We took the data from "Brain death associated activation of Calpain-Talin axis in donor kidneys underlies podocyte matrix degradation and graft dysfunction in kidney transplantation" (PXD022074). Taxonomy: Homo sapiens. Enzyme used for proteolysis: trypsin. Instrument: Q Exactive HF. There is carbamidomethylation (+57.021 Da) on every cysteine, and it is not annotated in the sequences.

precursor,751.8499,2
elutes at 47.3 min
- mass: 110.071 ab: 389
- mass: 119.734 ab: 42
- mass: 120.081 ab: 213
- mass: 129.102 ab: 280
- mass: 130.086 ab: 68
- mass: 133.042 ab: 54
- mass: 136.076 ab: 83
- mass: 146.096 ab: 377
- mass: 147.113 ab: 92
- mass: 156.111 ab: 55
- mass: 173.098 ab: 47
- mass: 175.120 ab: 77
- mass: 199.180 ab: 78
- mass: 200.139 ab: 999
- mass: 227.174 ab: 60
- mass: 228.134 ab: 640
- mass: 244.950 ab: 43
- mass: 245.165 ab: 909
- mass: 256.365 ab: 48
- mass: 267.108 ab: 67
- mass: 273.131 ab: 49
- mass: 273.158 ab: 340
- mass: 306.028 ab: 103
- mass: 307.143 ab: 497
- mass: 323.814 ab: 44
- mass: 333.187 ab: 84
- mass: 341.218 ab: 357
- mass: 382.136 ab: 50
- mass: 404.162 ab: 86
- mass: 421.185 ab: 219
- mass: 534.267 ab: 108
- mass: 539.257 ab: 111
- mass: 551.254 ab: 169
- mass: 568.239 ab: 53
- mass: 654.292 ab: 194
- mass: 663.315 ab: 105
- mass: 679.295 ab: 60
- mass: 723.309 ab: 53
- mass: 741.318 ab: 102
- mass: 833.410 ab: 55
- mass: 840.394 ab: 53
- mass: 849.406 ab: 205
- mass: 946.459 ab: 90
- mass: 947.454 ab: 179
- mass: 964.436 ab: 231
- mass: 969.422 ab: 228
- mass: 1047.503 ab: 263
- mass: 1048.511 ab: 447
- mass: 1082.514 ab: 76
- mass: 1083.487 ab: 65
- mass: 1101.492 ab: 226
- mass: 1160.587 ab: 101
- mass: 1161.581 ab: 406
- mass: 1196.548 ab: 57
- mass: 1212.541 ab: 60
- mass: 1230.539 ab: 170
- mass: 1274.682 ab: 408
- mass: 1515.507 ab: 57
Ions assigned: [(200.139, "int. LN-CO"), (245.165, "a2"), (228.134, "int. LN"), (307.143, "y2"), (110.071, "imm H"), (273.158, "b2"), (129.102, "y1-H2O"), (964.436, "y8"), (969.422, "b8"), (1101.492, "y9"), (421.185, "y3"), (120.081, "imm F"), (849.406, "y7"), (654.292, "b5"), (1230.539, "y10"), (551.254, "y9 2+"), (539.257, "b4"), (534.267, "y4"), (663.315, "y5"), (741.318, "b6"), (147.113, "y1"), (404.162, "y3-NH3"), (1082.514, "b9"), (130.086, "y1-NH3"), (267.108, "int. EH"), (1083.487, "y9-H2O"), (1212.541, "y10-H2O"), (1196.548, "b10"), (133.042, "imm C(cam)"), (840.394, "b7"), (723.309, "b6-H2O"), (382.136, "int. EHD")]
First choice: (+26)-VFEHDSVELNCK
Estimated probability: 80%
Observed mass: 1501.685 Da